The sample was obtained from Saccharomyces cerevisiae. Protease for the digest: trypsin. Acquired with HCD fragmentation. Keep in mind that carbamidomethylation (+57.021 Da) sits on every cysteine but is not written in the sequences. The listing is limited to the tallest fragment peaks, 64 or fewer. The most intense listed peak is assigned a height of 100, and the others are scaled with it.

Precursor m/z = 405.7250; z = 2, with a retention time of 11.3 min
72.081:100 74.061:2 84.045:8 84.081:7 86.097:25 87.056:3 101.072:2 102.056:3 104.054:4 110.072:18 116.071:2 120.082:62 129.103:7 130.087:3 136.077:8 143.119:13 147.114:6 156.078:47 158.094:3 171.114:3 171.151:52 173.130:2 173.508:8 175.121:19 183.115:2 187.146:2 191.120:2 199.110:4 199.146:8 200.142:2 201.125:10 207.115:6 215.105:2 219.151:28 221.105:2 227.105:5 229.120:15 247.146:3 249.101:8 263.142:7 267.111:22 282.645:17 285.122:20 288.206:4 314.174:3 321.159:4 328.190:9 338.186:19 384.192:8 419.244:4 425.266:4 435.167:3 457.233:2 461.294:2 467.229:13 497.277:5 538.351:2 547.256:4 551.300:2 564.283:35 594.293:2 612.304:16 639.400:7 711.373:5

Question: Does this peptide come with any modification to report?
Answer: Nope.

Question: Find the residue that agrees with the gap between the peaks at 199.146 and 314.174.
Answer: Gap of 115.028 observed, consistent with residue mass 115.027 for aspartate (D).

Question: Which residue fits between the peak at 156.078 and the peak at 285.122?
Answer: Observed difference: 129.044. Matching residue: glutamate (E). Residue mass: 129.043.

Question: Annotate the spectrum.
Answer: 72.081 [imm. V], 84.045 [imm. E-H2O], 86.097 [imm. L/I], 102.056 [imm. E], 110.072 [imm. H], 156.078 [y1], 171.151 [a2], 199.146 [b2], 201.125 [int. DL-CO], 215.105 [int. VD], 229.120 [int. DL], 267.111 [y2-H2O], 285.122 [y2], 314.174 [b3], 328.190 [int. VDL], 384.192 [y3], 457.233 [int. DLVE], 497.277 [y4], 594.293 [y5-H2O], 612.304 [y5], 711.373 [y6]

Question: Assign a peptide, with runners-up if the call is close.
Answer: VVDLVEH [0.99]